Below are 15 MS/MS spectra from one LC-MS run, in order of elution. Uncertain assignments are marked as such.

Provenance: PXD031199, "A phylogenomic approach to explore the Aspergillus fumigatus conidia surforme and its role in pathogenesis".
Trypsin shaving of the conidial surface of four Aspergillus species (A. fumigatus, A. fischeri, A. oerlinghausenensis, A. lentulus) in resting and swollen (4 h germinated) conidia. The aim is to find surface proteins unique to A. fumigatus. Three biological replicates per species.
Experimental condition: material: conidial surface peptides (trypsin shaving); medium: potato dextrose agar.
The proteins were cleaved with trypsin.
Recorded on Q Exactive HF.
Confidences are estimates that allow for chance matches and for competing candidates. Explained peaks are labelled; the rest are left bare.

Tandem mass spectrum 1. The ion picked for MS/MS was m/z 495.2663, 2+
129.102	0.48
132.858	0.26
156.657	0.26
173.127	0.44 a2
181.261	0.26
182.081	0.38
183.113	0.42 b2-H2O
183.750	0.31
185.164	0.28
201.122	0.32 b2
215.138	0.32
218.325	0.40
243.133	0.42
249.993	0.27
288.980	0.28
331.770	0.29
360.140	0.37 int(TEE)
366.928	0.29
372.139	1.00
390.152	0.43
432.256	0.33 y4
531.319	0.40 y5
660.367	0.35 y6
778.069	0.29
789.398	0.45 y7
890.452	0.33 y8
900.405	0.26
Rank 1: VTEEVLSGR
Confidence: 99%
Formula: C41H72N12O16 | Calculated mass: 988.5189 Da

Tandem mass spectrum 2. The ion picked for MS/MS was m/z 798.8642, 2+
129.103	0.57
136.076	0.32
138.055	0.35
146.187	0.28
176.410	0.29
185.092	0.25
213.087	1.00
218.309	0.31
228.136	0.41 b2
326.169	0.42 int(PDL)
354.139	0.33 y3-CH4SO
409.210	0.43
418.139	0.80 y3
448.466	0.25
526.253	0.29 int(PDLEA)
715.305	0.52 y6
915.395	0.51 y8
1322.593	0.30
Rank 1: VQPDLEAEPTVHDM[Oxidation]
Confidence: 85%
Lower-ranked matches: VQPDLEAEPTVH[Oxidation]DM (5%)
Formula: C67H105N17O26S | Calculated mass: 1595.7137 Da

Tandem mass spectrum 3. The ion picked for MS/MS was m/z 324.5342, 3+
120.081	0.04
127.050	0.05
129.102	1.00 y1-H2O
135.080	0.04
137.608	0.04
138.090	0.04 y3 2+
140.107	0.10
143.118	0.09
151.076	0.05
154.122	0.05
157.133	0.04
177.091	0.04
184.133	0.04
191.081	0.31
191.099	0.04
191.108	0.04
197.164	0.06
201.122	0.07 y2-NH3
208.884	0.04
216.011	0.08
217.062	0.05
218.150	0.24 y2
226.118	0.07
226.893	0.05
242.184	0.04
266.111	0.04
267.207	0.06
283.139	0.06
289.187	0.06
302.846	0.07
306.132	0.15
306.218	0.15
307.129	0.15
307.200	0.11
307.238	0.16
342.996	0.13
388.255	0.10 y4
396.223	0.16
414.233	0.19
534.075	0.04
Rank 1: KVVDAAIGAK
Confidence: 90%
Formula: C43H78N12O13 | Calculated mass: 970.5811 Da

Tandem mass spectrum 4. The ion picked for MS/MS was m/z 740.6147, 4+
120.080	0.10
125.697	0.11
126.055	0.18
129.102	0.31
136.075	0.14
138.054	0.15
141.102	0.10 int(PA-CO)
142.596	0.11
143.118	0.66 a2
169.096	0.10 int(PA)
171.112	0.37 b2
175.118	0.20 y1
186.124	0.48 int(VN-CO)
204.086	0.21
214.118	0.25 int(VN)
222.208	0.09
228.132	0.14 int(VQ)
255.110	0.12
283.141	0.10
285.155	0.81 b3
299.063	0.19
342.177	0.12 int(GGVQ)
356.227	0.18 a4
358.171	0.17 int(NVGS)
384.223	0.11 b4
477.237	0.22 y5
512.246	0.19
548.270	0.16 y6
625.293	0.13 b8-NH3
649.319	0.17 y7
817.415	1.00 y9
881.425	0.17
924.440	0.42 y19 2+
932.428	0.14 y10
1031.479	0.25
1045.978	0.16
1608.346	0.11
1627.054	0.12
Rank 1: AVNVGSGGVQGSVSGESNTALRDPATAGSSAR
Confidence: 90%
Formula: C118H199N41O48 | Calculated mass: 2958.4391 Da

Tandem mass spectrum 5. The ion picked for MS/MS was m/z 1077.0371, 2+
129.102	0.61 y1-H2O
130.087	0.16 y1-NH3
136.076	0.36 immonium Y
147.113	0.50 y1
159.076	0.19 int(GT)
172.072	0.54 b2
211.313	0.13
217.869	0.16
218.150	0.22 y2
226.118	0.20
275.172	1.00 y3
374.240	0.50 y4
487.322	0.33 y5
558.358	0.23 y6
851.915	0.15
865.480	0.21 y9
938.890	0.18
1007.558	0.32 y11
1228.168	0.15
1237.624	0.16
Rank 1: GNIGTEDKTETAAGSYALVGAK
Confidence: 90%
Formula: C91H149N25O35 | Calculated mass: 2152.0648 Da

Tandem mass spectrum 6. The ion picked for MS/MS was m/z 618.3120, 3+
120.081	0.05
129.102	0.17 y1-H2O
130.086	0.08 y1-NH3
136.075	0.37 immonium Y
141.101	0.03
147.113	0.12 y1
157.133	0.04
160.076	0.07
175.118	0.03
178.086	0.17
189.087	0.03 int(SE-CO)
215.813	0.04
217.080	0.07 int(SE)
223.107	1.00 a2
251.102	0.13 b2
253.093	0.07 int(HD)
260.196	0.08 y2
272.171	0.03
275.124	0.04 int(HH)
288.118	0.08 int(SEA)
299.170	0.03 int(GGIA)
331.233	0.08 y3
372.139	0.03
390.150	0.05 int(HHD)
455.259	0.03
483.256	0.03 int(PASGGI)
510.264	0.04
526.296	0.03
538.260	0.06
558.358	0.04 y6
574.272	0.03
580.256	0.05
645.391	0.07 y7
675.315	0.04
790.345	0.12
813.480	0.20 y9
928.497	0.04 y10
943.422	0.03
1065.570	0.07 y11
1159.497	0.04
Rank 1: SYSEALHHDPASGGIALK
Confidence: 99%
Formula: C81H125N23O27 | Calculated mass: 1851.9115 Da

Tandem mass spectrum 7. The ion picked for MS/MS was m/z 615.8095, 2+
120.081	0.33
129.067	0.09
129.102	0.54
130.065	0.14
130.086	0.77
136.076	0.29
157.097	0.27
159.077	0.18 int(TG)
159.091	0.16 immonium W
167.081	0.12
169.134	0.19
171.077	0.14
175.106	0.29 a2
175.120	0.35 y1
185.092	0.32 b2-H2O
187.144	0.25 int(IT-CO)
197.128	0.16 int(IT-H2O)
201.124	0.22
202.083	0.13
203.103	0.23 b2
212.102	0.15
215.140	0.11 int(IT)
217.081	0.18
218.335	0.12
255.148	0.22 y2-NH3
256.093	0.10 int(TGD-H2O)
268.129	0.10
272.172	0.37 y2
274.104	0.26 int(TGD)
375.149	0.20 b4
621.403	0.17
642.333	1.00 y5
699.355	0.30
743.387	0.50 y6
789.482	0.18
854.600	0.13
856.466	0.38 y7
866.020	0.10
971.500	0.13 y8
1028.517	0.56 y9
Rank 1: TTGDITPSWPR
Confidence: 99%
Formula: C54H83N15O18 | Calculated mass: 1229.6041 Da

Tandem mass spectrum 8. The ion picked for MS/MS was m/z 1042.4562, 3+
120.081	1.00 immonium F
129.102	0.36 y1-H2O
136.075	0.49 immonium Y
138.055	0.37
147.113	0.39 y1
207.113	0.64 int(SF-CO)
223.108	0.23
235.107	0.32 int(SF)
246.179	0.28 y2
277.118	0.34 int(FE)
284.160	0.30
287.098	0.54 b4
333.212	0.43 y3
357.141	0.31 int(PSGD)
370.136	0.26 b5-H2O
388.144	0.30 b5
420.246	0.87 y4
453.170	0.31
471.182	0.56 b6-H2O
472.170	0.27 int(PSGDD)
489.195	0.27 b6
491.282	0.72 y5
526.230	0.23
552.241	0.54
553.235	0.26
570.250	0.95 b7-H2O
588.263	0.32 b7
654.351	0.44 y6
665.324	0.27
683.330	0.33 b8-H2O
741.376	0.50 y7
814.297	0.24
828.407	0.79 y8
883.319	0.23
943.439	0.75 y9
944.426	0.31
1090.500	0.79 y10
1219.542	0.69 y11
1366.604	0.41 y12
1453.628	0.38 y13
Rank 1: GGGDTTVIGGPSGDDGGNSASFEFDSSYASSVK
Confidence: 99%
Formula: C130H193N35O55 | Calculated mass: 3124.3381 Da

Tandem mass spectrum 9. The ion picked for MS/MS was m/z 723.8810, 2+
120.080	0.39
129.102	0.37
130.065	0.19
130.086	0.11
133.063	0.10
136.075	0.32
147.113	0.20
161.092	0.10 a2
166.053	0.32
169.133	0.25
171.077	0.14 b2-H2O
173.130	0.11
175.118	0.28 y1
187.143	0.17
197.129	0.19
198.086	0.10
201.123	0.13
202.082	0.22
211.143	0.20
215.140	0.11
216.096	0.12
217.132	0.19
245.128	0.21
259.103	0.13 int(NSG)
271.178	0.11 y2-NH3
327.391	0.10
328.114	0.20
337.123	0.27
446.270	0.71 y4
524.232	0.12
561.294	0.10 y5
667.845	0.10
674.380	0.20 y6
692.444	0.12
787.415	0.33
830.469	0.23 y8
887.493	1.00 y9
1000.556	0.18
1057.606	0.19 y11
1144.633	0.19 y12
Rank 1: STNSGLGGVLDGTLR
Confidence: 99%
Formula: C59H103N19O23 | Calculated mass: 1445.7474 Da

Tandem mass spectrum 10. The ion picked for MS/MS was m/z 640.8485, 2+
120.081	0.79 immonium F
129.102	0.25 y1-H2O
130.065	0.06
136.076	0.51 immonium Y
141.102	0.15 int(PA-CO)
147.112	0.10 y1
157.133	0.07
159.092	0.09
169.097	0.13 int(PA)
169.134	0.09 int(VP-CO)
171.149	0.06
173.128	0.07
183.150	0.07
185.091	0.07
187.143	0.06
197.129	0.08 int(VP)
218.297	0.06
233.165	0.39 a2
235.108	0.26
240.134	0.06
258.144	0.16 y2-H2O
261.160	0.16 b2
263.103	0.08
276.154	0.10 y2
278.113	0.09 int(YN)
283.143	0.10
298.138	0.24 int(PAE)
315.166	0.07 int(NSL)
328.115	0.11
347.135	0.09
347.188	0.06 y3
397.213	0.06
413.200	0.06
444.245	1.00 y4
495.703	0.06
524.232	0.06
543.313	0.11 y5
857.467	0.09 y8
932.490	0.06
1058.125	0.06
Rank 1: LFYNSLVPAEK
Confidence: 99%
Formula: C61H93N13O17 | Calculated mass: 1279.6812 Da

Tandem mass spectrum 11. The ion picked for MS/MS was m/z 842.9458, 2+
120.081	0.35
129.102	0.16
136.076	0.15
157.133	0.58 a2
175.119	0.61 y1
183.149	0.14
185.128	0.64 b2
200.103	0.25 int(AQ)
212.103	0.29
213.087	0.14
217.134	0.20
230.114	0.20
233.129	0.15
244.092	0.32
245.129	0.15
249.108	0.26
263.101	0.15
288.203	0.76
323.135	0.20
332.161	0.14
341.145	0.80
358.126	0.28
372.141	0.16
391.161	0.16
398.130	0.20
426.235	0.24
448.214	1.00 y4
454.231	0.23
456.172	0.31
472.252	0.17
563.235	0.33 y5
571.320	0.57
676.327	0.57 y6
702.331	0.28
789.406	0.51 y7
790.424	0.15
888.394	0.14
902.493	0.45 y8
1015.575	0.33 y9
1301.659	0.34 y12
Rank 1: ALAQGNDLLIIDTGDR
Confidence: 99%
Formula: C71H121N21O26 | Calculated mass: 1683.8792 Da

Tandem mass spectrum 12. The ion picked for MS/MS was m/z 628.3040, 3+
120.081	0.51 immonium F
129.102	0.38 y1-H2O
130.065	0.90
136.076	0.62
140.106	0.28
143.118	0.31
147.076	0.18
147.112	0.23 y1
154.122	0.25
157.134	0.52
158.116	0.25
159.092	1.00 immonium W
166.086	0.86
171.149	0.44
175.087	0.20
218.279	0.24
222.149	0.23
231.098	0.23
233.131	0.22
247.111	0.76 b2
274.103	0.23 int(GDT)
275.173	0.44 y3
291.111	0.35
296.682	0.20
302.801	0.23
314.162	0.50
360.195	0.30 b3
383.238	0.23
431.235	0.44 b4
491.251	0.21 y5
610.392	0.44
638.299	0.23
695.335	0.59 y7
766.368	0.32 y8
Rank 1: VM[Oxidation]IAIGGWGDTAGFSEGAK
Confidence: 90%
Formula: C83H127N21O27S | Calculated mass: 1881.8931 Da

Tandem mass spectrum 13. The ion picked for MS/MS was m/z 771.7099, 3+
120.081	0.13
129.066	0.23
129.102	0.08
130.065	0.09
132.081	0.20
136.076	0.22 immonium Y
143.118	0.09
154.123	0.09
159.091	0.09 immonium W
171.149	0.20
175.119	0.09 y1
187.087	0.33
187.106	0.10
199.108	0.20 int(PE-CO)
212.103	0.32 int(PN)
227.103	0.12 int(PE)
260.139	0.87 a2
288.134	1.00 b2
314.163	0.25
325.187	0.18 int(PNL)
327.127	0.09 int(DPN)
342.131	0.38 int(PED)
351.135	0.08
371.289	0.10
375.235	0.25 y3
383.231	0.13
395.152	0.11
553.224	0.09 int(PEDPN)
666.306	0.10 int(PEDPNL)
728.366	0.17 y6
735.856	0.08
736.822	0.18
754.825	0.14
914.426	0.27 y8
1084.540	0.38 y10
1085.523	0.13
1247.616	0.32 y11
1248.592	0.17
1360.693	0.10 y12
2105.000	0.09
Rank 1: TWLPEDPNLYGLGEHTDSLR
Confidence: 90%
Formula: C103H153N27O34 | Calculated mass: 2312.1073 Da

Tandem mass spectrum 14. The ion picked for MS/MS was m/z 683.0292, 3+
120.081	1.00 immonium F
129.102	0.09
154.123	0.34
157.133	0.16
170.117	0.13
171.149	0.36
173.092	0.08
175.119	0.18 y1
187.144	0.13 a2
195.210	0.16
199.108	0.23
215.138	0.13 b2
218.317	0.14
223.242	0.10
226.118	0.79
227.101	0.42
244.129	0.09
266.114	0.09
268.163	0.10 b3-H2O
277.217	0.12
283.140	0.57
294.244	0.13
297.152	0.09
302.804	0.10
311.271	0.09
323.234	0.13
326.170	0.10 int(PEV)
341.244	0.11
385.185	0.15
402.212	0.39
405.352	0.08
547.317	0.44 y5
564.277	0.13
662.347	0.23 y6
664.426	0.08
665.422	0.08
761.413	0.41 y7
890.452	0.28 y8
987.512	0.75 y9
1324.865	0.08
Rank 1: ITAENVATLFPEVDTSLAR
Confidence: 90%
Formula: C90H147N23O31 | Calculated mass: 2046.0633 Da

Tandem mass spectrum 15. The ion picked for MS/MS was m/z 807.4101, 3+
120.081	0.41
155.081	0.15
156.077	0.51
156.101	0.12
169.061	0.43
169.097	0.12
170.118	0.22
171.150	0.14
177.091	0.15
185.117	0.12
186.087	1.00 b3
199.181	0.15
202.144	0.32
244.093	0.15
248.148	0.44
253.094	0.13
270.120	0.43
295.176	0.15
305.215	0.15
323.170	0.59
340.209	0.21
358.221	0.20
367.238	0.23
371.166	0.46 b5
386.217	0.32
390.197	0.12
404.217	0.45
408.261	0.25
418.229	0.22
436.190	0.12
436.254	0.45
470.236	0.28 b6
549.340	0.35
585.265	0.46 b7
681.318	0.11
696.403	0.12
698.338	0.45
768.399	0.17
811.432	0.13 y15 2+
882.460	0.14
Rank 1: GAGANVDDVAM[Oxidation]M[Oxidation]RAVVELVGKGTK
Confidence: 60%